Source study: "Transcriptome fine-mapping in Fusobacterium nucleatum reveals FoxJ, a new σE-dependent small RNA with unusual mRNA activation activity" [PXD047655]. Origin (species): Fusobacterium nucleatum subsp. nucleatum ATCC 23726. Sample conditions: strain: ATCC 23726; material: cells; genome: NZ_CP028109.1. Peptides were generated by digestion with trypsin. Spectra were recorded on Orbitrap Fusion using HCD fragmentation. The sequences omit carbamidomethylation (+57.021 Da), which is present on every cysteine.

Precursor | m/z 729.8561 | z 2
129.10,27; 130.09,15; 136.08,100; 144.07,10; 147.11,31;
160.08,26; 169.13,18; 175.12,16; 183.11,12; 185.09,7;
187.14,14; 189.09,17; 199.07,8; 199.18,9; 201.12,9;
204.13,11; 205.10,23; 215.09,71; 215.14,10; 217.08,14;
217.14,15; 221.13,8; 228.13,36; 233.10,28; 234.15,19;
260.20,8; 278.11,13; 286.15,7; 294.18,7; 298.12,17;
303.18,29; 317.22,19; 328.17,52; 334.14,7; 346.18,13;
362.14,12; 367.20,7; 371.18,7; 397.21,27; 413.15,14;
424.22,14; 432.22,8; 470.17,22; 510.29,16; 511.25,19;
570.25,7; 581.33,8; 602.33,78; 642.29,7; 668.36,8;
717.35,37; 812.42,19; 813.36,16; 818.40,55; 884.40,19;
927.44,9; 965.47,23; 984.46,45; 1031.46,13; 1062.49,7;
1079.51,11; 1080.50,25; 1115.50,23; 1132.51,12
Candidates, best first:
1. AGVVTFAGNMSGYGK (high)
Mods: none | Elemental formula: C64H99N17O20S | Bond coverage: 11 of 14 | Protein: Peptidase, M23 family (HMPREF0397_0565, D5RBI0) | Organism: Fusobacterium nucleatum | Residues whose order the peaks leave open: A1-V3, G8-N9
Assigned peaks: 129.10 is y1-H2O, 130.09 is y1-NH3, 136.08 is immonium Y, 147.11 is y1, 204.13 is y2, 228.13 is b3, 278.11 is int. GYG, 367.20 is y3, 424.22 is y4, 511.25 is y5, 642.29 is y6, 813.36 is y8, 884.40 is y9, 1031.46 is y10, 1132.51 is y11
Looks chimeric with: DTYNFTDGLEQR, charge 2, m/z 729.83; its peaks: 175.12 is y1, 217.08 is b2, 303.18 is y2, 432.22 is y3, 602.33 is y5, 717.35 is y6, 818.40 is y7, 965.47 is y8, 1079.51 is y9